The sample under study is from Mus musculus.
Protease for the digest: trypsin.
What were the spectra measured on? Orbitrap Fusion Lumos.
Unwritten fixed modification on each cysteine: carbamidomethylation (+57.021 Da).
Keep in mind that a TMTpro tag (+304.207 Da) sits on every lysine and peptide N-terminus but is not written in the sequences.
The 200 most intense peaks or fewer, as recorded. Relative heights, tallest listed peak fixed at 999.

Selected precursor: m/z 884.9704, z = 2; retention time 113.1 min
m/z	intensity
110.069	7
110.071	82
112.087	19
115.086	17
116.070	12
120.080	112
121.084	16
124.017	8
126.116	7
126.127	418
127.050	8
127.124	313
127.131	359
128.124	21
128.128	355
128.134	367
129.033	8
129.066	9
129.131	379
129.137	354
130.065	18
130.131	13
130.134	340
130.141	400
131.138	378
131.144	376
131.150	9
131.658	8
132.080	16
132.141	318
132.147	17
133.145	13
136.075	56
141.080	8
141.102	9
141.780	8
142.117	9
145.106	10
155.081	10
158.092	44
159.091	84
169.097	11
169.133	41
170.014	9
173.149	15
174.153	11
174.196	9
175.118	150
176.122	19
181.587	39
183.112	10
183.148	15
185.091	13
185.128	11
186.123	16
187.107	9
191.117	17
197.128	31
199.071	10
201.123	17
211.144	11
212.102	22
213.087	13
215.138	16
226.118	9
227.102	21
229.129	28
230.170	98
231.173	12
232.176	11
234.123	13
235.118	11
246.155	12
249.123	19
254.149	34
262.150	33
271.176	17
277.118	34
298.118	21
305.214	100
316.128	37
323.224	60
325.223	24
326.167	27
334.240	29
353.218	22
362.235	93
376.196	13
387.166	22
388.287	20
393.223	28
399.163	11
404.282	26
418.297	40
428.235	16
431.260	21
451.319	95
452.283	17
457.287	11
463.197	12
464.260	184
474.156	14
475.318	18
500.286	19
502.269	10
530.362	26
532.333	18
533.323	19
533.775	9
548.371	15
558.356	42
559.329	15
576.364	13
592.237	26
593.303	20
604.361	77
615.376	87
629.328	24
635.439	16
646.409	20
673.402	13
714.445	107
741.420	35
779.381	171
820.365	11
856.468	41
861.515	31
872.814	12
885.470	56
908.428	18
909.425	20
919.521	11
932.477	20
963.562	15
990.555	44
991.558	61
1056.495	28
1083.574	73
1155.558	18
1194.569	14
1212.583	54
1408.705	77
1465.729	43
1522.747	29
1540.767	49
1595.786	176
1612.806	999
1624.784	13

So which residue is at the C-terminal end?
Arginine, symbol R.

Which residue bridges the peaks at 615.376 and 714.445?
The distance between the peaks is 99.069, which fits the residue mass of valine (V), 99.068.

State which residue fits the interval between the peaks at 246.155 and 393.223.
The spacing comes out at 147.068. That corresponds to phenylalanine (F), residue mass 147.068.

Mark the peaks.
[(112.087, "Imm-R-NH3"), (120.080, "Imm-F"), (121.084, "Imm-F isotope"), (126.116, "tag reporter"), (126.127, "tag reporter"), (127.124, "tag reporter"), (127.131, "tag reporter"), (128.124, "tag reporter"), (128.128, "tag reporter"), (128.134, "tag reporter"), (129.131, "tag reporter"), (129.137, "tag reporter"), (130.131, "tag reporter"), (130.134, "tag reporter"), (130.141, "tag reporter"), (131.138, "tag reporter"), (131.144, "tag reporter"), (131.150, "tag reporter"), (132.141, "tag reporter"), (132.147, "tag reporter"), (133.145, "tag reporter"), (158.092, "y1-NH3"), (159.091, "Imm-W"), (175.118, "y1"), (176.122, "y1 isotope"), (229.129, "y2-NH3"), (246.155, "y2"), (254.149, "PVG internal"), (305.214, "intact tag"), (334.240, "a1"), (353.218, "PVGV internal"), (362.235, "b1"), (376.196, "y3-NH3"), (387.166, "WEA internal"), (393.223, "y3"), (463.197, "FEW internal"), (464.260, "y4"), (500.286, "PVGVF internal"), (530.362, "a3"), (558.356, "b3"), (592.237, "FEWE internal"), (593.303, "y5"), (615.376, "b4"), (629.328, "PVGVFE internal"), (714.445, "b5"), (779.381, "y6"), (861.515, "b6"), (908.428, "y7"), (909.425, "y7 isotope"), (990.555, "b7")]

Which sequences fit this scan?
#1 GPVGVFEWEAFAR, 0.99

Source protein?
Phosphoglycerate kinase 1 (Pgk1, P09411), residues 338 to 350.

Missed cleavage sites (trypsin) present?
None.

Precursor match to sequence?
The mass error is -0.4 ppm, as the calculated m/z is 884.9707.

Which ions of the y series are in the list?
y1, y2, y3, y4, y5, y6 and y7.